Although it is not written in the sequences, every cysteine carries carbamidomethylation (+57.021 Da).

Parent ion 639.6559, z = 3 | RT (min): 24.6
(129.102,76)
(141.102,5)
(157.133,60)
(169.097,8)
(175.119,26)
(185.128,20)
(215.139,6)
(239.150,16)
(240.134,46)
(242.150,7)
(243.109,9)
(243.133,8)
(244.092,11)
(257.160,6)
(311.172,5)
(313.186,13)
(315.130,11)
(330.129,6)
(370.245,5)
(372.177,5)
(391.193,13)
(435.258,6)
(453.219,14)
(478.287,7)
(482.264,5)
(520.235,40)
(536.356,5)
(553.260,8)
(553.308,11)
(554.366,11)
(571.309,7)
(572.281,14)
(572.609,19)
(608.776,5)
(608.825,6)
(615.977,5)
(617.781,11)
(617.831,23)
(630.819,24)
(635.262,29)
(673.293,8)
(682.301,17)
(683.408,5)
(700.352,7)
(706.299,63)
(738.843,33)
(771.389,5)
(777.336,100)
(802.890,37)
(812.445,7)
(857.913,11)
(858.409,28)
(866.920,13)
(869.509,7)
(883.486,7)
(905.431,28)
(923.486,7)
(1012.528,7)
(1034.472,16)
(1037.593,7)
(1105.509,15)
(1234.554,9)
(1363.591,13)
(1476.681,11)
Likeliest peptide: ALQKLEEAEKAADESER (confident, 99%)
Modified residues: none
Molecular formula: C79H133N23O32
Calculated mass: 1915.9487 Da
Mass error: -1.5 ppm
Matched intensity: 68%
Backbone bonds with an ion: 15 of 16
Fragment assignments:
777.336	y7
706.299	y6
157.133	a2
520.235	y4
802.890	y14(2+)
738.843	y13(2+)
635.262	y5
905.431	y8
858.409	y15-NH3(2+)
175.119	y1
185.128	b2
682.301	y12(2+)
1034.472	y9
1105.509	y10
453.219	y8(2+)
866.920	y15(2+)
1363.591	y12
391.193	y3
313.186	b3
857.913	y15-H2O(2+)
617.781	y11(2+)
554.366	b5
1476.681	y13
1234.554	y11
243.133	int LE
553.260	y10(2+)
673.293	y12-H2O(2+)
1012.528	b9
242.150	int LQ
812.445	b7
883.486	b8
257.160	int QK
215.139	int LE-CO
330.129	int EEA
372.177	int LEE
608.776	y11-H2O(2+)
370.245	int LQK
615.977	y16(3+)
536.356	b5-H2O
683.408	b6

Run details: organism=Homo sapiens. Experimental condition: clinical group: histologically normal; time: adult; material: natural killer cells; extract: basic reversed-phase peptide fractionation; method: basic reversed-phase fractionation, LTQ Orbitrap Elite; fraction: 15. Peptide fragmentation: HCD.